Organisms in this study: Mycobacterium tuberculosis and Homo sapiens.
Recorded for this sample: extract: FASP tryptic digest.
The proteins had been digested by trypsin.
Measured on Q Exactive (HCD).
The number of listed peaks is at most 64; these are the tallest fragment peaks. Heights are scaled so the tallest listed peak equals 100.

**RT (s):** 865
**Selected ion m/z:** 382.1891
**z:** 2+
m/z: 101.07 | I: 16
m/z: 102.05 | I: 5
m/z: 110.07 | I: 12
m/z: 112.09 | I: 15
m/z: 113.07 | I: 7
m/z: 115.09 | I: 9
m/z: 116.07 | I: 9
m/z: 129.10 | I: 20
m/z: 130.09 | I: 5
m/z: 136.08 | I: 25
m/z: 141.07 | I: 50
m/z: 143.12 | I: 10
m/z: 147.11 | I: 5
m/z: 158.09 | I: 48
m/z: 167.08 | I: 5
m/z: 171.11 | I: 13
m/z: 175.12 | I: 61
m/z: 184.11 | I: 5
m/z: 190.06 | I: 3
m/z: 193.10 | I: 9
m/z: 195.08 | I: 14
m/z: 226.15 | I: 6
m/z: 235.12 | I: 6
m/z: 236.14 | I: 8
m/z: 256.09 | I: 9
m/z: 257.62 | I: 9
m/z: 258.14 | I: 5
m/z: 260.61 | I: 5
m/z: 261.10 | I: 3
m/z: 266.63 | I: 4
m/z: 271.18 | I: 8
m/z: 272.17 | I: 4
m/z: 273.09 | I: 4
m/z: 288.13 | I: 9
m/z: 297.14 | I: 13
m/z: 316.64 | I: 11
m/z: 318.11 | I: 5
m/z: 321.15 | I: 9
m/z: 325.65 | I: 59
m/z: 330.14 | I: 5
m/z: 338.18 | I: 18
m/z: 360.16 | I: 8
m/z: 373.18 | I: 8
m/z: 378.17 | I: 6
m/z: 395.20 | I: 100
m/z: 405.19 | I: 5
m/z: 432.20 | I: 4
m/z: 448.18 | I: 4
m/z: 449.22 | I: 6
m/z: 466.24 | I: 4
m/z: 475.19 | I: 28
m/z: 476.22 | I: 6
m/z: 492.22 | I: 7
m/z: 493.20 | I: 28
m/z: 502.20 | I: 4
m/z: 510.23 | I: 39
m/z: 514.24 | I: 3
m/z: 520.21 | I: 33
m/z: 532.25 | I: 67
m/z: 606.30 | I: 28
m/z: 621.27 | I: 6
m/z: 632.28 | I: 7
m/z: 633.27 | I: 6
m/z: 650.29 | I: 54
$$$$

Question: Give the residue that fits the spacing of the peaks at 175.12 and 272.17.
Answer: Measured gap 97.05 versus residue mass 97.05: a match to proline (P).

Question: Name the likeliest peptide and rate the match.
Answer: LGM[Oxidation]SSPR
Chance of being right: 90%
Lower-ranked matches: none in contention

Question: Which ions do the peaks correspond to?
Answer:
175.12	y1
325.65	y6^2+
650.29	y6
158.09	y1-NH3
112.09	imm R-NH3
171.11	b2
297.14	y5^2+
316.64	y6-H2O^2+
143.12	a2
288.13	y5-H2O^2+
373.18	precursor-H2O^2+
632.28	y6-H2O
492.22	b5
633.27	y6-NH3
405.19	b4
272.17	y2

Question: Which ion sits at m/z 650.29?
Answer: That's y6 at m/z 650.29, in other words the last 6 residues (GMSSPR), charge 1+.